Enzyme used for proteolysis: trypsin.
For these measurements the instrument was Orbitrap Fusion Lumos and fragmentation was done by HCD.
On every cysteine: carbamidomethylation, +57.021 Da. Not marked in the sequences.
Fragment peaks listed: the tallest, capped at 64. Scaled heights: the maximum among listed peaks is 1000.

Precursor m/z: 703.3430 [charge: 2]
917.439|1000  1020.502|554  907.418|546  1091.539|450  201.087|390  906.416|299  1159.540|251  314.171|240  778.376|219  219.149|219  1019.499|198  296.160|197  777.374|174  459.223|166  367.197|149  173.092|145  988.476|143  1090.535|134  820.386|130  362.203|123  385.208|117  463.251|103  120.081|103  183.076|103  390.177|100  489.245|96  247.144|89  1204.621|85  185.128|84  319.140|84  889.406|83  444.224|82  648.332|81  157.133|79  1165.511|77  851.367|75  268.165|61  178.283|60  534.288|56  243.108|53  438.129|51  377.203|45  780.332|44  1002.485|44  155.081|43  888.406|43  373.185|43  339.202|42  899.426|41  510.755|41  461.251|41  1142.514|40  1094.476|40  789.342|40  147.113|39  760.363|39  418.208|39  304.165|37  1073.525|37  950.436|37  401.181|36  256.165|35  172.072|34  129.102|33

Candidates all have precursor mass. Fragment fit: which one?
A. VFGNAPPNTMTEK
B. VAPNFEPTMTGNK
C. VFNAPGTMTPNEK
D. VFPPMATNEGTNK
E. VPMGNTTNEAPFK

Which one? A, VFGNAPPNTMTEK.

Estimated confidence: 99%
Matched peaks:
y1	147.113
y3	377.203
y7	820.386
y8	917.439
y8(2+)	459.223
y9	988.476
y11	1159.540
b2	247.144
b3	304.165
b4	418.208
b5	489.245
y1-H2O	129.102
y8-H2O	899.426
y11-NH3	1142.514
b4-NH3	401.181
a2	219.149
a5	461.251
int(GNA)	243.108
int(FGN)	319.140
int(FGNA)	390.177
immonium F	120.081